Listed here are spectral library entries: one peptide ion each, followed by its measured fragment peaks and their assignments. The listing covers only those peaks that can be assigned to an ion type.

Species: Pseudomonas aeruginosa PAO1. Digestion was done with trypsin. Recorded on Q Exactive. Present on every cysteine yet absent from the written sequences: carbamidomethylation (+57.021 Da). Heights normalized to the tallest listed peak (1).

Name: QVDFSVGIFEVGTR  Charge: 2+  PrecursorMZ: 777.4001
```text
175.118;0.345 "y1"
200.139;0.366 "a2"
228.133;0.129 "b2"
325.150;0.157 "b3-H2O"
326.133;0.132 "b3-NH3"
333.188;0.097 "y3"
708.364;0.423 "y6"
768.892;0.155 "p-NH3^2+"
878.468;1.000 "y8"
977.524;0.138 "y9"
1064.566;0.184 "y10"
1326.675;0.480 "y12"
```
ID confidence: very high, 99%